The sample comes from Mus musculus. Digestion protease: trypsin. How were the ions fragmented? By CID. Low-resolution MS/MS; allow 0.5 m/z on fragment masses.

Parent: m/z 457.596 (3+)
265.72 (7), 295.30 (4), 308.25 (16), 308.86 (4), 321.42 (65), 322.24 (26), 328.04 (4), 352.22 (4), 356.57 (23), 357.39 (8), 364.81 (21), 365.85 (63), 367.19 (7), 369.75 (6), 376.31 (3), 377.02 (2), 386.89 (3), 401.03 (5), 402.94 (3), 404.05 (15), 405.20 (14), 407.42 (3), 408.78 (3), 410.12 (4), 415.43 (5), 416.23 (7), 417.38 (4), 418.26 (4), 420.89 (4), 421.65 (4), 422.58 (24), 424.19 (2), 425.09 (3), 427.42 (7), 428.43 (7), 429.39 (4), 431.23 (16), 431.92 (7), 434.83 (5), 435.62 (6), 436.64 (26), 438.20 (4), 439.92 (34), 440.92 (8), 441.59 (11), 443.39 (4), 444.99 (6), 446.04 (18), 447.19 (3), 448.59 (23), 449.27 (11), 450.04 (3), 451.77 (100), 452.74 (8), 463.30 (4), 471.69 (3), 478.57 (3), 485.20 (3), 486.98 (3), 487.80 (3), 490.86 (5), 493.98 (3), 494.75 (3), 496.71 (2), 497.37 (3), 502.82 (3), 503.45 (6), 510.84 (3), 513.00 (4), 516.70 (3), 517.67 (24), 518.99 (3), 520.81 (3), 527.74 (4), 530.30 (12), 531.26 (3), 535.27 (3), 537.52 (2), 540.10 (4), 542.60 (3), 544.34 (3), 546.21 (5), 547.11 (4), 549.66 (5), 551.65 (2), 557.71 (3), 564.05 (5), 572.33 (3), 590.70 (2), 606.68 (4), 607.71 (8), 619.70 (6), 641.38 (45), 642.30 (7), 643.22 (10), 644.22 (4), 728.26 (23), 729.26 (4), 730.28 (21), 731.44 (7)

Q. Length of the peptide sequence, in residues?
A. Number of residues: 9.

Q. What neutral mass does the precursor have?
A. By the relation M = (m/z − 1.00728) × 3, M is 1369.766 Da.

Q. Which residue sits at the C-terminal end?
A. Arginine, written R.

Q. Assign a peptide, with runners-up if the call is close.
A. (tmt)-HYLSPQQLR [high, 95%]

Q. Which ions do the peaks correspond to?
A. 451.77 -> precursor-H2O+++ | 321.42 -> y5++ | 365.85 -> b4++ | 641.38 -> y5 | 728.26 -> y6 | 730.28 -> b4 | 364.81 -> y6++ | 530.30 -> b2 | 643.22 -> b3 | 367.19 -> b1 | 642.30 -> y5 iso1 | 416.23 -> y3 | 731.44 -> b4 iso1 | 644.22 -> b3 iso1 | 729.26 -> y6 iso1 | 531.26 -> b2 iso1

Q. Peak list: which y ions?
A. y3, y5 and y6.

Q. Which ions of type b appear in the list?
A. b1, b2, b3 and b4.